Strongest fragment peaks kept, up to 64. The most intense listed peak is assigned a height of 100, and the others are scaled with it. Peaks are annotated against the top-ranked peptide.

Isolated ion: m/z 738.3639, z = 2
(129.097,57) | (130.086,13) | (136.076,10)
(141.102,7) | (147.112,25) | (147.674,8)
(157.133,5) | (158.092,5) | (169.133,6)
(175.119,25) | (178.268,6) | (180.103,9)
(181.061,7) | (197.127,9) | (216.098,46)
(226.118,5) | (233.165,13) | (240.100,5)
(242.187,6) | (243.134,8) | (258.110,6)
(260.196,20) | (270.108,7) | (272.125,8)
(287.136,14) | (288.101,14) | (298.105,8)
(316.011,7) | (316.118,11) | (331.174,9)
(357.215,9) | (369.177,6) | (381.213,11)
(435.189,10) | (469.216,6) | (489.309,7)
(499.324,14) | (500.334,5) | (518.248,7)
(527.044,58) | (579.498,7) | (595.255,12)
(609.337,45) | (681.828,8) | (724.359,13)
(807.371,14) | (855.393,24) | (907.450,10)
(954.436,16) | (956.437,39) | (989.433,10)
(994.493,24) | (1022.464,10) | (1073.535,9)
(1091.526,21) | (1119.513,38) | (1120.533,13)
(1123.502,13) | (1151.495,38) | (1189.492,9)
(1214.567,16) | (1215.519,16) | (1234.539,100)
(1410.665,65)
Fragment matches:
175.119: y1+
609.337: y5+
724.359: y6+
855.393: y7+
956.437: y8+
1119.513: y9+
1234.539: y10+
681.828: y11++
242.187: b2+
357.215: b3+
158.092: y1-NH3+
136.076: immonium Y
Candidate peptides:
#1 LKDYTMDGTYIR (0.99)
Modifications: none
Explained intensity: 30%
Bonds covered: 8 of 11
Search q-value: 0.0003
Order not shown by the fragments: G8-I11

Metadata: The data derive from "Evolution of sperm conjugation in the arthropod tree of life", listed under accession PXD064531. Experimental condition: organism: Cuerna striata; material: spermatostyles (pooled from several males); extract: SDS-PAGE gel slice, in-gel tryptic digest; fraction: gel slice 3. Protease: trypsin. Mass spectrometer used: Orbitrap Fusion Lumos.